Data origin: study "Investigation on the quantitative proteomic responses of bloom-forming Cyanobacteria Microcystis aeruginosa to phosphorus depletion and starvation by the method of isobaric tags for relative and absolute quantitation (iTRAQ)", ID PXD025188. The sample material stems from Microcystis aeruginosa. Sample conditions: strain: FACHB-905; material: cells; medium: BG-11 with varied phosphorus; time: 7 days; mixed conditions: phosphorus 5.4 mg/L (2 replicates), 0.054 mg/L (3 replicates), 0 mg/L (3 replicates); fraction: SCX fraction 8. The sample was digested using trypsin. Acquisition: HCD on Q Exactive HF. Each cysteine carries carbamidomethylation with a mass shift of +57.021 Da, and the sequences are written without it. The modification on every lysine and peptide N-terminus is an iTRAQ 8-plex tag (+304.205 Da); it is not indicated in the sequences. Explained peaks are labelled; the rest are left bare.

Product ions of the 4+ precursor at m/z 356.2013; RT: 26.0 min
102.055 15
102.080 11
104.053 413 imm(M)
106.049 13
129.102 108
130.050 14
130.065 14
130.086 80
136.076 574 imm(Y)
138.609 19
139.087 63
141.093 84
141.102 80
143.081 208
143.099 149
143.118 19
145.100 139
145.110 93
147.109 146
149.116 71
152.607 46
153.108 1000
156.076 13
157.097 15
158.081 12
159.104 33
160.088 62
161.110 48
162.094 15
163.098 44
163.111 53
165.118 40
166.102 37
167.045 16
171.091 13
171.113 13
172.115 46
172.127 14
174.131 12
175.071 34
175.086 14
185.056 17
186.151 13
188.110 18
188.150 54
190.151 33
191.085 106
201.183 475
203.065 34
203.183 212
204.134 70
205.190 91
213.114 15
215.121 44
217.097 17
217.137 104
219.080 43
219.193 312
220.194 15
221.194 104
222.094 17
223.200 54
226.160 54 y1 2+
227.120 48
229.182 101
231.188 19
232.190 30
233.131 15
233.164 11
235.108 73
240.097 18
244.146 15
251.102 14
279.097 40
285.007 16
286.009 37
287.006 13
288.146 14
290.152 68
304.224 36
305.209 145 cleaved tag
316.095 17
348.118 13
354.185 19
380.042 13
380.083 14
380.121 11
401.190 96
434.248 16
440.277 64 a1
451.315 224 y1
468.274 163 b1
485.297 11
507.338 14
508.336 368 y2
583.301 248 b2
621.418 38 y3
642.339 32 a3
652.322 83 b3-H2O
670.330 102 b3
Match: YDSMLGK, 98%
Mass error: -5.9 ppm | Backbone bonds with an ion: 6 of 6 | Residues whose order the peaks leave open: none